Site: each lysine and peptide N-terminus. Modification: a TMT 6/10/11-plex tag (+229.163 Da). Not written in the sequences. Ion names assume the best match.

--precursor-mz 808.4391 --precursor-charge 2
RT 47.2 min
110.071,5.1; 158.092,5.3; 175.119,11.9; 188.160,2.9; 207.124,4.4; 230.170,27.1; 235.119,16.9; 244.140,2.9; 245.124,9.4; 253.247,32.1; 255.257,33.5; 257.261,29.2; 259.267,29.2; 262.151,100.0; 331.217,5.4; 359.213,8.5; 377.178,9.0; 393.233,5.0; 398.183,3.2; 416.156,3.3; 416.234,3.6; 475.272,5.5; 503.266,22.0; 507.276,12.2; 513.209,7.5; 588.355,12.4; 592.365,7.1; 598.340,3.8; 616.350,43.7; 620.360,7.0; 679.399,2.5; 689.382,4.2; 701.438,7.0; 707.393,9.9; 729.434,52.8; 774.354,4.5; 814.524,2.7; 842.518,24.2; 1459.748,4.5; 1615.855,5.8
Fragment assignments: 175.119: y1+, 262.151: y2+, 377.178: y3+, 774.354: y6+, 359.213: b1+, 416.234: b2+, 503.266: b3+, 616.350: b4+, 729.434: b5+, 842.518: b6+, 158.092: y1-NH3+, 244.140: y2-H2O+, 245.124: y2-NH3+, 598.340: b4-H2O+, 331.217: a1+, 475.272: a3+, 588.355: a4+, 701.438: a5+, 814.524: a6+, 1615.855: parent+, 207.124: internal-PH-CO, 235.119: internal-PH, 398.183: internal-PHY, 416.156: internal-HYN(+0.98), 513.209: internal-PHYN(+0.98), 110.071: immonium H, 230.170: tag ion
First choice: EGSLLLPHYN(+0.98)SR 50%; or EGSILLPHYN(+0.98)SR 50%
The sequence fits with Ile and with Leu.
Precursor neutral mass: 1614.864 Da

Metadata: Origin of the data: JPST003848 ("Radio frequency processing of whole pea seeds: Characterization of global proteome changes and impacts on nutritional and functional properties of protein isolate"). Sampled organism(s): Lathyrus oleraceus subsp. oleraceus. Recorded for this sample: material: seed protein isolate. Protein cleavage by trypsin. Acquisition instrument: Q Exactive.